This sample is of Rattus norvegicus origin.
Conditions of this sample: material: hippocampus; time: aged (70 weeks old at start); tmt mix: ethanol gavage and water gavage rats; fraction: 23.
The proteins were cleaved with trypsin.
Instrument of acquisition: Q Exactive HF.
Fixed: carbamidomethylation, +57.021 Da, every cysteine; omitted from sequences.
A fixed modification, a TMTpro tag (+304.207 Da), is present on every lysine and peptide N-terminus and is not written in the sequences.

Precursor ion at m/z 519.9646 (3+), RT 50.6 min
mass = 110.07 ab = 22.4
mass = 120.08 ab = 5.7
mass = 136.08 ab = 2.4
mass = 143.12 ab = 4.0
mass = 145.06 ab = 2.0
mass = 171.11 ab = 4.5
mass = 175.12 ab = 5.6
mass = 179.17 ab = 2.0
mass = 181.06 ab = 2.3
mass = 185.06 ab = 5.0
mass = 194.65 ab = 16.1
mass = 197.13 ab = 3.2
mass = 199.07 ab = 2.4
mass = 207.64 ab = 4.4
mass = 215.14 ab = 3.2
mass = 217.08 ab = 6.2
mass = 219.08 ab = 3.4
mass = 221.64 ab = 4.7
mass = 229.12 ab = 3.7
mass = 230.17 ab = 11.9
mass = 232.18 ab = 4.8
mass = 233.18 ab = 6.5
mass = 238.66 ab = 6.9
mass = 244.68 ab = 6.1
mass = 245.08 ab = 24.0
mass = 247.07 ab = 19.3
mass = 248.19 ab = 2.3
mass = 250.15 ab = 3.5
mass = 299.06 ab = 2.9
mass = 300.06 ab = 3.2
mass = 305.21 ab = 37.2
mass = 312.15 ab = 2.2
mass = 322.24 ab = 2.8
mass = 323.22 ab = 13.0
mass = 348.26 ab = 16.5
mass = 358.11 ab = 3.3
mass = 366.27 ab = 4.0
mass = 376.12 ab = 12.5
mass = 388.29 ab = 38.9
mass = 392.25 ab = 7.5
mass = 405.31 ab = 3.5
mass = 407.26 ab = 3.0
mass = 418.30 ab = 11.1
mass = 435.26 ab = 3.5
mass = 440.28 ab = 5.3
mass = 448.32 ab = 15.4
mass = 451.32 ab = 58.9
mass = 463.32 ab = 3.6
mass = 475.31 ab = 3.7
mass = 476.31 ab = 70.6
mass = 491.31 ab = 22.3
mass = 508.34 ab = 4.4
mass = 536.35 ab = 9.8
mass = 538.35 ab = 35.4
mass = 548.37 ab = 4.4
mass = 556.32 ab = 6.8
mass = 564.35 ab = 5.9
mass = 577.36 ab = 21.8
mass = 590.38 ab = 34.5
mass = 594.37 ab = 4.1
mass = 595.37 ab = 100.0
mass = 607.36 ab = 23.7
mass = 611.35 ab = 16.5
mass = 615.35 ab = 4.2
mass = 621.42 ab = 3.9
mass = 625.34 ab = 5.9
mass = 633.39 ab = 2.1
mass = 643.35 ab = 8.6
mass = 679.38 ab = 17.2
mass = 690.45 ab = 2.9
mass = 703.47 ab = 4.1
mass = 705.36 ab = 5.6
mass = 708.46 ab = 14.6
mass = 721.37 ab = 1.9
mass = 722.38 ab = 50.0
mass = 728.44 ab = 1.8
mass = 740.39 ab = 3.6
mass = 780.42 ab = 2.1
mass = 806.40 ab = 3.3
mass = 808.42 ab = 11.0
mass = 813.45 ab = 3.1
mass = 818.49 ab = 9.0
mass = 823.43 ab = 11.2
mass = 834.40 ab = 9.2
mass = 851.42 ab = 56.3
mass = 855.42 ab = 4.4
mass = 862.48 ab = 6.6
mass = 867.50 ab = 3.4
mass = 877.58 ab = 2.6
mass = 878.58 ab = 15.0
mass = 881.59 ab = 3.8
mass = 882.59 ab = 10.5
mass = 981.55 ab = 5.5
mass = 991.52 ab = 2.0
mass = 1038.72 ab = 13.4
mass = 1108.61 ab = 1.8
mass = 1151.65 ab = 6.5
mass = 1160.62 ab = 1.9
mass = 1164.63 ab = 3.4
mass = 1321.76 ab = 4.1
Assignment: SVVIDECK
Confidence in the match: firm, 99%
Not ruled out: none in contention
PTMs: only the fixed ones
Mass error: -0.6 ppm
Peptide ends: one end was not made by the enzyme
Order not shown by the fragments: none
Peak identities: {"whole tag": 305.21, "b1": 392.25, "y1": 451.32, "a2": 463.32, "b2": 491.31, "b3": 590.38, "y2": 611.35, "b4": 703.47, "y3-H2O": 722.38, "y3": 740.39, "b5": 818.49, "y4": 855.42}